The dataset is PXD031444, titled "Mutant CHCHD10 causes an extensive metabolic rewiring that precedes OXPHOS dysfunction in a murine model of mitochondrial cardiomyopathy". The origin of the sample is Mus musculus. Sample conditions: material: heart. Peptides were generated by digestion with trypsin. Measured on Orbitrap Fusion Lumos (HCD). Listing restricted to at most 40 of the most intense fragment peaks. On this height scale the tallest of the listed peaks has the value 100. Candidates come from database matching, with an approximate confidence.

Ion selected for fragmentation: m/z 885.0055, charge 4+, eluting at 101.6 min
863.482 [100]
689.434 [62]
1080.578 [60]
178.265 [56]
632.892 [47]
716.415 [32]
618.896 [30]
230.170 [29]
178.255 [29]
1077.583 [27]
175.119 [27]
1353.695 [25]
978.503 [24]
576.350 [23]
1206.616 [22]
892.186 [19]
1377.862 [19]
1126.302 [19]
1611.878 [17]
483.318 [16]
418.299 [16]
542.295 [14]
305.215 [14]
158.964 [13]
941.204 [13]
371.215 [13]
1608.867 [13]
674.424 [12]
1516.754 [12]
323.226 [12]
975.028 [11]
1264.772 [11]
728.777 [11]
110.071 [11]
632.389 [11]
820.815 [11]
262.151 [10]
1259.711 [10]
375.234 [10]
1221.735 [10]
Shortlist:
1) (tmtpro)-LK(tmtpro)DEGLLPNK(tmtpro)YFEVDFPMIVTR	high
Monoisotopic mass: 3535.9934 Da
Intensity explained: 68%
Bonds covered: 15 of 21
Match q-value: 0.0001
Taxon: Mus musculus
Stretches of unproven order: K2-D3, E4-G5, P8-N9, P17-I19, V20-T21
Ions assigned: [(175.12, "y1"), (375.23, "y3"), (716.42, "y6"), (863.48, "y7"), (978.50, "y8"), (1077.58, "y9"), (1206.62, "y10"), (1353.70, "y11"), (1516.75, "y12"), (975.03, "y13++"), (1080.58, "y15++"), (418.30, "b1"), (483.32, "b3++"), (576.35, "b5++"), (1264.77, "b6"), (632.89, "b6++"), (1377.86, "b7"), (689.43, "b7++"), (674.42, "b10+++"), (728.78, "b11+++"), (820.82, "b13+++"), (892.19, "b15+++"), (941.20, "b16+++"), (305.22, "tag ion")]